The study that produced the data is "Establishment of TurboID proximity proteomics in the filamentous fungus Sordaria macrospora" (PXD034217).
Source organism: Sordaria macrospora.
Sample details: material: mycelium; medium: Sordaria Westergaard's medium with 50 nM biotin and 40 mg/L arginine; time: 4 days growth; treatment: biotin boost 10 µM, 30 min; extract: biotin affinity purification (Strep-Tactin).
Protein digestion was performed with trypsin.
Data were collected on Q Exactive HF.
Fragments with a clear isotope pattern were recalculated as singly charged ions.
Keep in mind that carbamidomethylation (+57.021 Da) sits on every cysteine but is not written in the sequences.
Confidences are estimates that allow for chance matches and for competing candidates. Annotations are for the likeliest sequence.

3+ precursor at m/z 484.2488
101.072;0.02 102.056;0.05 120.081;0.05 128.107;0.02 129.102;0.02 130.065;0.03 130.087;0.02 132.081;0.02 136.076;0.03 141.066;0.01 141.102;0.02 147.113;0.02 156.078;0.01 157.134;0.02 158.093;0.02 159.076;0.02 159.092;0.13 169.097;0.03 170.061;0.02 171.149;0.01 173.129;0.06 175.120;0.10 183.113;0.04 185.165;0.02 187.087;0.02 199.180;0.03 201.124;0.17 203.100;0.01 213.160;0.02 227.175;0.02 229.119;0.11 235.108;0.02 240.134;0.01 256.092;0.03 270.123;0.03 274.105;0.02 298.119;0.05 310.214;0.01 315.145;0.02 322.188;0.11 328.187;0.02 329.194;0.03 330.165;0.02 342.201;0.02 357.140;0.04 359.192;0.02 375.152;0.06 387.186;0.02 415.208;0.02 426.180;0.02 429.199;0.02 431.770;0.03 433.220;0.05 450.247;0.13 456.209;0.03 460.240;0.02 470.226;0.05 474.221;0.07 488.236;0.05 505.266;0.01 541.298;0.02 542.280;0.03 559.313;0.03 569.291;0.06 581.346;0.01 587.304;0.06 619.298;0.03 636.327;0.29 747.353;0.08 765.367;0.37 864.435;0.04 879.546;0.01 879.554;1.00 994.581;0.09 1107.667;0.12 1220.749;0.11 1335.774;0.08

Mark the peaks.
175.120 is y1 +R, 322.188 is y2 +F, 450.247 is y3 +Q, 636.327 is y4 +W, 765.367 is y5 +E, 864.435 is y6 +V, 201.124 is b2 +VT, 359.192 is b4 +GT, 474.221 is b5 +D, 587.304 is b6 +L, 158.093 is y1-NH3, 433.220 is y3-NH3, 619.298 is y4-NH3, 747.353 is y5-H2O, 183.113 is b2-H2O, 240.134 is b3-H2O, 456.209 is b5-H2O, 569.291 is b6-H2O, 173.129 is a2, 559.313 is a6, 141.066 is internal-TG-H2O, 159.076 is internal-TG, 185.165 is internal-LV-CO, 213.160 is internal-LV, 229.119 is internal-DL, 256.092 is internal-GTD-H2O, 274.105 is internal-GTD, 315.145 is internal-WQ, 328.187 is internal-DLV, 330.165 is internal-TDL, 342.201 is internal-LVE, 375.152 is internal-TGTD, 387.186 is internal-GTDL, 101.072 is imm. Q, 102.056 is imm. E, 120.081 is imm. F, 159.092 is imm. W

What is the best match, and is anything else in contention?
VTGTDLVEWQFR [0.99]

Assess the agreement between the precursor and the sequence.
The theoretical m/z is 484.2490, which gives an error of -0.5 ppm.